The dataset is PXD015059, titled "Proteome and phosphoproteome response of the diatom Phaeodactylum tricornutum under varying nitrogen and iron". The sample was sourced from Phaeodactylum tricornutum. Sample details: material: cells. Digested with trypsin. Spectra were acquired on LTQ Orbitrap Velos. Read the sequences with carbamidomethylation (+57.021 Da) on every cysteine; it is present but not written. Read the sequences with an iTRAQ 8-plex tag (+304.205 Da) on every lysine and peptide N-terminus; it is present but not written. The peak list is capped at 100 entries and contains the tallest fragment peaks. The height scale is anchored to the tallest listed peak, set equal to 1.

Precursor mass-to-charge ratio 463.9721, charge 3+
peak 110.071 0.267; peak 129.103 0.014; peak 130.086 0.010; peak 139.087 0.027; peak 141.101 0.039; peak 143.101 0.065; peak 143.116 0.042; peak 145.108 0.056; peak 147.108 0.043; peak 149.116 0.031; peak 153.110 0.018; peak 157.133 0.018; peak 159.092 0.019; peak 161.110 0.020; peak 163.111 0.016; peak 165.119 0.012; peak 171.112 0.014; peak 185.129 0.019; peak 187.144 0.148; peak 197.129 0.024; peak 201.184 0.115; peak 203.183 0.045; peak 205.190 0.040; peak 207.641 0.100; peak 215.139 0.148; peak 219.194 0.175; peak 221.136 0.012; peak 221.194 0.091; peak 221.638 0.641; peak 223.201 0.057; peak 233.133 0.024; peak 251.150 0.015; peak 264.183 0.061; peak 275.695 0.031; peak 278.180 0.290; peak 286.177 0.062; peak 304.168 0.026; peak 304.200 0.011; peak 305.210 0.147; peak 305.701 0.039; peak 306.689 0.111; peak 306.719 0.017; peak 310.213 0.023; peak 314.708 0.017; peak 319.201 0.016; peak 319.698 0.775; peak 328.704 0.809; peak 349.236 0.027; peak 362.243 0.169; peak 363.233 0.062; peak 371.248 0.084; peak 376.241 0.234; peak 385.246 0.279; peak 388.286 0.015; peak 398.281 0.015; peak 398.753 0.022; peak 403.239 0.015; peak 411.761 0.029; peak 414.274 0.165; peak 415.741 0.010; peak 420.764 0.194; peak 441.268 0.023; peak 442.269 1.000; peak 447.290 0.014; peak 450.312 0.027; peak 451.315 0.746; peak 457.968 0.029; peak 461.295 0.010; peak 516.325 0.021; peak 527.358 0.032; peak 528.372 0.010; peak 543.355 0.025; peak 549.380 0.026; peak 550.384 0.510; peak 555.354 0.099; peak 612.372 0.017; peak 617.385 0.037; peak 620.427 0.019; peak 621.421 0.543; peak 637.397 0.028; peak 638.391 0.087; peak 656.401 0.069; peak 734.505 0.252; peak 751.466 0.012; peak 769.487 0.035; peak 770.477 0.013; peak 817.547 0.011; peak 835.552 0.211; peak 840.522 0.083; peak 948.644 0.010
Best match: HITLAVK, 99%
Modifications: only the fixed ones | Chemical formula: C50[13C]14H112N16[15N]2O15 | Calculated mass: 1388.8965 Da | Precursor mass error: -1.5 ppm | Matched intensity: 80% | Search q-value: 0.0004 | Precursor neutral mass: 1388.894 Da
Annotation:
* 451.315 = y1+
* 550.384 = y2+
* 275.695 = y2++
* 621.421 = y3+
* 734.505 = y4+
* 835.552 = y5+
* 948.644 = y6+
* 442.269 = b1+
* 221.638 = b1++
* 555.354 = b2+
* 278.180 = b2++
* 656.401 = b3+
* 328.704 = b3++
* 769.487 = b4+
* 385.246 = b4++
* 840.522 = b5+
* 420.764 = b5++
* 817.547 = y5-H2O+
* 638.391 = b3-H2O+
* 319.698 = b3-H2O++
* 376.241 = b4-H2O++
* 411.761 = b5-H2O++
* 461.295 = b6-H2O++
* 414.274 = a1+
* 527.358 = a2+
* 457.968 = p-H2O+++
* 143.116 = internal-AV-CO
* 157.133 = internal-LA-CO
* 171.112 = internal-AV
* 185.129 = internal-LA
* 187.144 = internal-IT-CO
* 197.129 = internal-IT-H2O
* 215.139 = internal-IT
* 286.177 = internal-TLA
* 110.071 = immonium H
* 305.210 = cleaved tag